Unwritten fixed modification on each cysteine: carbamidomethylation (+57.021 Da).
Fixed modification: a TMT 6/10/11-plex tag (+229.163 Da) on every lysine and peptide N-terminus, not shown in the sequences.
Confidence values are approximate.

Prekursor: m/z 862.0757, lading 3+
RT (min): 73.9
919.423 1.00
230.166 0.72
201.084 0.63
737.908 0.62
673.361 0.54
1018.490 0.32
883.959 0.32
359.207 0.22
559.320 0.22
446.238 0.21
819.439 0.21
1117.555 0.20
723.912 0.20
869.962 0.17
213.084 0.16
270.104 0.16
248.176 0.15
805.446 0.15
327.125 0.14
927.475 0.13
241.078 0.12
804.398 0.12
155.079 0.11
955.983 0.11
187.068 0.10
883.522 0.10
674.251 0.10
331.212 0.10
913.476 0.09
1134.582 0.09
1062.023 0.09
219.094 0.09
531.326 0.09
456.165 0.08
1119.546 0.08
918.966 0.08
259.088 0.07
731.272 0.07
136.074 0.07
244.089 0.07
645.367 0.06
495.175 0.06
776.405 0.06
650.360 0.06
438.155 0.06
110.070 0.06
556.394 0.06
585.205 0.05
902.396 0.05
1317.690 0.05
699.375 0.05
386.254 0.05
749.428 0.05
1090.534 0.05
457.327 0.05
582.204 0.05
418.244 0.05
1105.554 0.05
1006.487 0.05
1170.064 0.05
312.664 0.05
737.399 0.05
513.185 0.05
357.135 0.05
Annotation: 136.074 imm Y, 155.079 GP internal, 187.068 GE internal, 201.084 y2-H2O+, 213.084 PD internal, 219.094 y2+, 230.166 whole tag, 241.078 EE-H2O internal, 244.089 GGE internal, 259.088 EE internal, 270.104 GPD internal, 327.125 GPDG internal, 331.212 a1+, 357.135 SGPD internal, 359.207 b1+, 418.244 a2+, 446.238 b2+, 456.165 PDGGE internal, 457.327 VK internal, 531.326 a3+, 556.394 VVK internal, 559.320 b3+, 585.205 PDGGEE internal, 645.367 a4+, 650.360 KYE internal, 673.361 b4+, 674.251 y7+, 731.272 y8+, 737.908 b9++, 749.428 VKYE internal, 776.405 a5+, 804.398 b5+, 819.439 b10++, 883.959 b11++, 902.396 b6-NH3+, 918.966 b12-NH3++, 919.423 b6+, 927.475 b12++, 955.983 b13++, 1018.490 b7+, 1062.023 b15++, 1090.534 b16++, 1117.555 b8+
Rank 1: ESLNMDVVKYESGPDGGEEA, probability 0.99
Mods: only the fixed ones | Chemical formula: C104[13C]8H176N24[15N]2O41S | Mass error: -14.1 ppm | Backbone bonds with an ion: 16 of 19 | Protein match: Kinesin light chain 1 (Klc1, O88447) | Position in protein: 522-541 | Taxon: Mus musculus | Precursor neutral mass: 2583.205 Da

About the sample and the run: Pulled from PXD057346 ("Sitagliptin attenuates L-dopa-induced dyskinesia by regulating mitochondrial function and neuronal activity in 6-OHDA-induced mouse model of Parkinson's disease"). Sampled organism(s): Mus musculus. Enzyme used for proteolysis: trypsin. For these measurements the instrument was Orbitrap Exploris 240 and fragmentation was done by HCD.